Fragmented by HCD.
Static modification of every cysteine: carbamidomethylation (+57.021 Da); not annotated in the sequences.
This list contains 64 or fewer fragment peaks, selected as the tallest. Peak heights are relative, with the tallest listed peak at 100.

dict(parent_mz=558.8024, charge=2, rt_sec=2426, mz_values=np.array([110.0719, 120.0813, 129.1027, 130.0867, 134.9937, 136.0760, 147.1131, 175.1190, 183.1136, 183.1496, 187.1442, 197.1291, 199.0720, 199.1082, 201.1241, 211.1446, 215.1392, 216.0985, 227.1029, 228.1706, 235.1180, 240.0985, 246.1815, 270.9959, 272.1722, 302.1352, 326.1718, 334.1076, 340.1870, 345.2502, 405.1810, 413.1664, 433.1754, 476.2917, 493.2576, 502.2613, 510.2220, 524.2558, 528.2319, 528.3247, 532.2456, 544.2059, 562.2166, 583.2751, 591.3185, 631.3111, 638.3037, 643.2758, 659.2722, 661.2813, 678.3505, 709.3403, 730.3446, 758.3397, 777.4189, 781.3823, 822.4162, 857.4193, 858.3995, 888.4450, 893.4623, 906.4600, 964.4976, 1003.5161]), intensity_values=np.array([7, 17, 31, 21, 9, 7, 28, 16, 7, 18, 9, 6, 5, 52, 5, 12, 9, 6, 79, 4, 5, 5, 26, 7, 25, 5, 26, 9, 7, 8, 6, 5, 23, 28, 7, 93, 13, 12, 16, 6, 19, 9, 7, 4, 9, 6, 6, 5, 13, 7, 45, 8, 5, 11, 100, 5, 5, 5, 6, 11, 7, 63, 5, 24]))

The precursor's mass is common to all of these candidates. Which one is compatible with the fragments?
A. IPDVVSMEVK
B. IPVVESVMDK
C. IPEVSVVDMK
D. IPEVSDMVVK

Best fit: D
Matches among the b and y ions: 7 for A, 5 for B, 9 for C and 12 for D.

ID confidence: confident, 99%
Fragment assignments: 129.1027 = y1-H2O+, 130.0867 = y1-NH3+, 147.1131 = y1+, 183.1496 = a2+, 199.1082 = internal PE-CO, 211.1446 = b2+, 227.1029 = internal PE, 228.1706 = y2-H2O+, 246.1815 = y2+, 302.1352 = internal VSD, 326.1718 = internal PEV, 334.1076 = internal SDM, 340.1870 = b3+, 345.2502 = y3+, 433.1754 = internal VSDM, 476.2917 = y4+, 493.2576 = y9-H2O++, 502.2613 = y9++, 528.2319 = internal PEVSD, 591.3185 = y5+, 659.2722 = internal PEVSDM, 678.3505 = y6+, 777.4189 = y7+, 888.4450 = y8-H2O+, 906.4600 = y8+, 1003.5161 = y9+